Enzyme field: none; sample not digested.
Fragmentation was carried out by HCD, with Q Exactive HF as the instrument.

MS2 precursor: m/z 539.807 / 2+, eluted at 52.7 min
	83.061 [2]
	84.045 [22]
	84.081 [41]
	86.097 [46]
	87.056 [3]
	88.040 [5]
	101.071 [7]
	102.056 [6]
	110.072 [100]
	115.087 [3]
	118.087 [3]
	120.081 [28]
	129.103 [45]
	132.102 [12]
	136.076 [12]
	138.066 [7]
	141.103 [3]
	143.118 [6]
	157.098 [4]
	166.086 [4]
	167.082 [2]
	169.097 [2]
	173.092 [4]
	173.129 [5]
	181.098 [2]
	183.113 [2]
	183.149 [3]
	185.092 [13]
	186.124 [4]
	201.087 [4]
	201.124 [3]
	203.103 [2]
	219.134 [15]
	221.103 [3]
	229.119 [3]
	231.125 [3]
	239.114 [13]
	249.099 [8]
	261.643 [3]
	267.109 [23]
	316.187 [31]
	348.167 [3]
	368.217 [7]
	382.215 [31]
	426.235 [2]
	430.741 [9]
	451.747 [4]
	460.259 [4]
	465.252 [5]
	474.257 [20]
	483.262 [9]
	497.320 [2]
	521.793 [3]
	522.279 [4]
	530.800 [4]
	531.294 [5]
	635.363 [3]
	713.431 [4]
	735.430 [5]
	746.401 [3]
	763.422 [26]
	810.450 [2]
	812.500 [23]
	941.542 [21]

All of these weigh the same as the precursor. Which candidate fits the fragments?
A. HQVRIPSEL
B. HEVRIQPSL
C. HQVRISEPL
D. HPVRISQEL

Option B. The counts of b and y ions that match are 3 for A, 14 for B, 3 for C and 3 for D.

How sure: high
Peak assignments: y1 = 132.10, y2 = 219.13, y3 = 316.19, y6 = 713.43, y7 = 812.50, y8 = 941.54, b2 = 267.11, b4 = 522.28, b4^2+ = 261.64, b5 = 635.36, b6 = 763.42, b6^2+ = 382.22, b7^2+ = 430.74, b8^2+ = 474.26, y2-H2O = 201.12, y4-H2O = 426.24, b2-H2O = 249.10, b3-H2O = 348.17, b6-NH3 = 746.40, b8-H2O^2+ = 465.25, a2 = 239.11, a6 = 735.43, precursor-H2O^2+ = 530.80, precursor-NH3^2+ = 531.29, internal PS-CO = 157.10, internal PS-H2O = 167.08, internal PS = 185.09, internal EV = 229.12, internal VRIQ = 497.32, immonium E-H2O = 84.05, immonium L/I = 86.10, immonium Q = 101.07, immonium E = 102.06, immonium H = 110.07